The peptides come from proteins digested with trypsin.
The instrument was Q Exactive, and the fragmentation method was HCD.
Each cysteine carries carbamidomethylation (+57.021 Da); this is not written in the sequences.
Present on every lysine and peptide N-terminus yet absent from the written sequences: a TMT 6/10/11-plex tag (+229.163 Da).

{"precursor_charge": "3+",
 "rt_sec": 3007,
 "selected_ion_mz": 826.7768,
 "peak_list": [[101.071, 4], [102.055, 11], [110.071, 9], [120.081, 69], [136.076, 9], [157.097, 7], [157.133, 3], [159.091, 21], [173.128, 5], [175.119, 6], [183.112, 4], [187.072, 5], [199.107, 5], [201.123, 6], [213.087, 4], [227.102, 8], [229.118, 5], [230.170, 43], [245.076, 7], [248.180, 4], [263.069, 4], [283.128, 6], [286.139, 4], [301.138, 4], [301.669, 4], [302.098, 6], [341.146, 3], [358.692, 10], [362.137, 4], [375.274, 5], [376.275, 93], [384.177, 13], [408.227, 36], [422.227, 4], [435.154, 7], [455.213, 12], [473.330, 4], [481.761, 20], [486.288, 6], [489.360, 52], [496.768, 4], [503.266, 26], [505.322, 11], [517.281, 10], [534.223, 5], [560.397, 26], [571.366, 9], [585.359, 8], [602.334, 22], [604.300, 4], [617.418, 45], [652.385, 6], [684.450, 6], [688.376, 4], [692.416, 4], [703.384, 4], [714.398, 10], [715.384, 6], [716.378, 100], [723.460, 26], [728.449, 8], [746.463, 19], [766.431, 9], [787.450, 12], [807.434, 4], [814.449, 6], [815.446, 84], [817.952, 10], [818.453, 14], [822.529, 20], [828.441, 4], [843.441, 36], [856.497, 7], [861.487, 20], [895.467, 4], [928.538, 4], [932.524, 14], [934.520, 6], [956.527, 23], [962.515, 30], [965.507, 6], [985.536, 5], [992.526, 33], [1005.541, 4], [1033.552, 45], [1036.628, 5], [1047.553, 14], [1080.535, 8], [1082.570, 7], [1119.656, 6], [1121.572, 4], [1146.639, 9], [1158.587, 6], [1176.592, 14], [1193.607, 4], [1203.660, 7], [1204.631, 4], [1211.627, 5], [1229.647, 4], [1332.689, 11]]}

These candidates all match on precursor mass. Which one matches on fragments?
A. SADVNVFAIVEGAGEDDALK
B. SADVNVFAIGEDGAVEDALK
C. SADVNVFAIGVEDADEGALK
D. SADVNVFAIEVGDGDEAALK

Option C: SADVNVFAIGVEDADEGALK. b and y ions that find a matching peak: 12 for A, 12 for B, 18 for C and 14 for D.

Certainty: 99%
Fragment ions: b5 = 716.378, y1 = 376.275, b6 = 815.446, immonium F = 120.081, y2 = 489.360, y4 = 617.418, b8 = 1033.552, tag ion = 230.170, b7 = 962.515, y3 = 560.397, b3 = 503.266, b4 = 602.334, y6 = 861.487, y5 = 746.463, y9 = 1176.592, y7 = 932.524, y8 = 1047.553, a6 = 787.450, immonium E = 102.055, y11 = 1332.689, b9 = 1146.639, y5-H2O = 728.449, internal-ED = 245.076, internal-GV = 157.097, b10 = 1203.660, y9-H2O = 1158.587, a7 = 934.520, internal-VE-CO = 201.123, internal-DAD = 302.098, internal-VE = 229.118, internal-AD = 187.072, internal-ADV = 286.139